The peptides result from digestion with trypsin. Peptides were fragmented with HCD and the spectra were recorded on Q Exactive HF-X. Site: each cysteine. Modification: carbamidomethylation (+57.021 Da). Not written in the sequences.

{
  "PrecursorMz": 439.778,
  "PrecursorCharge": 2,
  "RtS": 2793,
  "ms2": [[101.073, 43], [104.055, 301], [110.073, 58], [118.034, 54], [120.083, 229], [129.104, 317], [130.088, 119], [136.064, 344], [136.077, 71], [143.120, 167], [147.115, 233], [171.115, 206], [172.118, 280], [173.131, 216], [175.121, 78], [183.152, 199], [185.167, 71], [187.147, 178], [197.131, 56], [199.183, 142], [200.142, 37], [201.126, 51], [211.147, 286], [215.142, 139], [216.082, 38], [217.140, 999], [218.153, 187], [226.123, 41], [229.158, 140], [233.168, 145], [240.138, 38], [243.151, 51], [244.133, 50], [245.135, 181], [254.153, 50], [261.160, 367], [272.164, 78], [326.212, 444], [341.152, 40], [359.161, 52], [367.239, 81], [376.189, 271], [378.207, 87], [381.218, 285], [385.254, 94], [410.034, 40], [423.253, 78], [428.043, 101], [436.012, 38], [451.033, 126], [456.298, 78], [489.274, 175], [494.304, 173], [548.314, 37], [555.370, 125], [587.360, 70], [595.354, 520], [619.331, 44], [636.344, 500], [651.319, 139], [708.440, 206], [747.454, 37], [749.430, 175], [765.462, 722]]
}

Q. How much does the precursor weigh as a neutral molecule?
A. 877.541 Da, i.e. (m/z − 1.00728) × 2.

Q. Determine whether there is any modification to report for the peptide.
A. No, there is none to report.

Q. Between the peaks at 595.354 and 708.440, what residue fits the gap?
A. Observed difference: 113.086. Matching residue: leucine or isoleucine (L/I). Residue mass: 113.084.

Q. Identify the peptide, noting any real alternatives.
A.
1) LGITLYAK - 99%

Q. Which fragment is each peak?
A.
| m/z | ion |
|---|---|
| 147.115 | y1 |
| 218.153 | y2 |
| 381.218 | y3 |
| 494.304 | y4 |
| 595.354 | y5 |
| 708.440 | y6 |
| 765.462 | y7 |
| 171.115 | b2 |
| 385.254 | b4 |
| 129.104 | y1-H2O |
| 130.088 | y1-NH3 |
| 200.142 | y2-H2O |
| 201.126 | y2-NH3 |
| 747.454 | y7-H2O |
| 367.239 | b4-H2O |
| 143.120 | a2 |
| 254.153 | internal-GIT-H2O |
| 272.164 | internal-GIT |
| 378.207 | internal-TLY |
| 136.077 | imm(Y) |
Probably co-isolated: MLFIDNK, charge 2, m/z 440.74; its peaks: b2 245.135, y2 261.160, y3 376.189, y4 489.274, y5 636.344, y6 749.430